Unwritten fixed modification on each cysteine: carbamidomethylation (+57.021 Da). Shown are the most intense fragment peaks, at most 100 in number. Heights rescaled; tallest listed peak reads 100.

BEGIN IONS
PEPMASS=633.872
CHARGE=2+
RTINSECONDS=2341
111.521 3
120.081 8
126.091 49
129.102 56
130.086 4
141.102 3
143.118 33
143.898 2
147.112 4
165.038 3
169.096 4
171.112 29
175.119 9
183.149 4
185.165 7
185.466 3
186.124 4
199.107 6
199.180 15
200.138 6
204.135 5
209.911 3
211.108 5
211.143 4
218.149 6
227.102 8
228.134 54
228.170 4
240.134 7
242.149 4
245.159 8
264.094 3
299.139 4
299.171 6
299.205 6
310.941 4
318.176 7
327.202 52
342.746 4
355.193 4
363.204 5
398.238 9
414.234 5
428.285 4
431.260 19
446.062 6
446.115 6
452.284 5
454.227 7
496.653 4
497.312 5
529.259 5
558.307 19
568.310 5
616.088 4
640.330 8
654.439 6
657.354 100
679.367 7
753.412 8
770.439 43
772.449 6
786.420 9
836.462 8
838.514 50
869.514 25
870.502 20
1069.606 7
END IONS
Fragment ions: {"y1": 147.112, "y2": 204.135, "y3": 318.176, "y4": 431.260, "y6": 657.354, "y7": 770.439, "y8": 869.514, "b2": 171.112, "b3": 228.134, "b4": 398.238, "b5": 497.312, "y1-H2O": 129.102, "y1-NH3": 130.086, "y2-H2O": 186.124, "y4-NH3": 414.234, "y6-NH3": 640.330, "y7-NH3": 753.412, "a2": 143.118, "a3": 200.138, "internal IP-CO": 183.149, "internal PE-CO": 199.107, "internal IP": 211.143, "internal PE": 227.102, "internal VGK(+42.01)": 327.202, "internal PELN": 454.227, "imm. K(ac)-NH3": 126.091}
Top hit: AVGK(+42.01)VIPELNGK
Estimated probability: 95%
Other candidates: (+42.01)-AVGKVIPELNGK (5%)
Modifications: acetylation on K4
Formula: C57H99N15O17
Calculated mass: 1265.7343 Da
Protein's organism: Homo sapiens
Residues whose order the peaks leave open: A1-V2, P7-E8

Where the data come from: The material is from Homo sapiens. Digestion: trypsin. Fragmentation technique: HCD.